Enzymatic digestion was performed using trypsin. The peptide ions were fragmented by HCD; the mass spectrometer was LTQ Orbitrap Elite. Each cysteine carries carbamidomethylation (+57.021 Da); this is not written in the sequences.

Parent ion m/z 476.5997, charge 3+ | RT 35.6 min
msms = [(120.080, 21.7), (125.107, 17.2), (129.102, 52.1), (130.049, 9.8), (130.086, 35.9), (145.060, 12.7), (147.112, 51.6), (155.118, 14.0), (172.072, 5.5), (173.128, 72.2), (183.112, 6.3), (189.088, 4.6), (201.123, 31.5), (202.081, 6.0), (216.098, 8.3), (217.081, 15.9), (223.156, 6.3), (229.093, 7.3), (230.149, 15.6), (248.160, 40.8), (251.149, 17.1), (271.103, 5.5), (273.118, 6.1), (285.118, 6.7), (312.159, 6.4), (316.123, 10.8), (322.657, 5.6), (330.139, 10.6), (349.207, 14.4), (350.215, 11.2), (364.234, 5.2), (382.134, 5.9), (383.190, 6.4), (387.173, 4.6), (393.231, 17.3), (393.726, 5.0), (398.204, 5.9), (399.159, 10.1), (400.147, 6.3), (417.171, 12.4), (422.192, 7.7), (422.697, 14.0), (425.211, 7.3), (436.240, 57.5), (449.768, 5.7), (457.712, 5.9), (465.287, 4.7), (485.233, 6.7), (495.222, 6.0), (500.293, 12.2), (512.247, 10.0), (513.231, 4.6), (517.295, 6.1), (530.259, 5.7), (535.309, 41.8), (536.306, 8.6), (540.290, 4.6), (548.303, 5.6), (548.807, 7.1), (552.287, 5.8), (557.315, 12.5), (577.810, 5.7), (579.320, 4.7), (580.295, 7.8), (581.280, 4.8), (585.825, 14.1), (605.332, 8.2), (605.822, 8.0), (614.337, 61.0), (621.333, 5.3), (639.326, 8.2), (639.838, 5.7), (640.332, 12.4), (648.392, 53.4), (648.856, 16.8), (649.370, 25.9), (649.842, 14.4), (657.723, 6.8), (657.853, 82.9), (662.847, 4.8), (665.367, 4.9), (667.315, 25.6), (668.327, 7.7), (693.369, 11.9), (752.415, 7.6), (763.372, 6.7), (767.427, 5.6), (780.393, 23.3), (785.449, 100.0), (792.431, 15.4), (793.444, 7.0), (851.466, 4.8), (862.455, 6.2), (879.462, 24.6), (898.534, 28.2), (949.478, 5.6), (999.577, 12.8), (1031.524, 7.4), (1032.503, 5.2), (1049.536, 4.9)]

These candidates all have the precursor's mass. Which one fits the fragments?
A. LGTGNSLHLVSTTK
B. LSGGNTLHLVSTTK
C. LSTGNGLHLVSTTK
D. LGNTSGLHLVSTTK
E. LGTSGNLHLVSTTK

B fits best. In terms of matched b and y ions, the counts are 14 for A, 20 for B, 16 for C, 14 for D and 14 for E.

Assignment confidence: 99%
Assignments:
147.112 → y1
248.160 → y2
349.207 → y3
436.240 → y4
535.309 → y5
648.392 → y6
785.449 → y7
393.231 → y7²⁺
898.534 → y8
449.768 → y8²⁺
999.577 → y9
500.293 → y9²⁺
557.315 → y10²⁺
585.825 → y11²⁺
614.337 → y12²⁺
657.853 → y13²⁺
201.123 → b2
530.259 → b6
780.393 → b8
540.290 → b11²⁺
129.102 → y1-H2O
130.086 → y1-NH3
517.295 → y5-H2O
548.807 → y10-NH3²⁺
605.332 → y12-H2O²⁺
605.822 → y12-NH3²⁺
183.112 → b2-H2O
512.247 → b6-H2O
513.231 → b6-NH3
763.372 → b8-NH3
173.128 → a2
230.149 → a3
145.060 → internal SG
172.072 → internal GN
189.088 → internal ST
202.081 → internal SGG
216.098 → internal NT
223.156 → internal LH-CO
229.093 → internal GGN
251.149 → internal LH
273.118 → internal GNT
316.123 → internal SGGN
330.139 → internal GGNT
350.215 → internal HLV
364.234 → internal LHL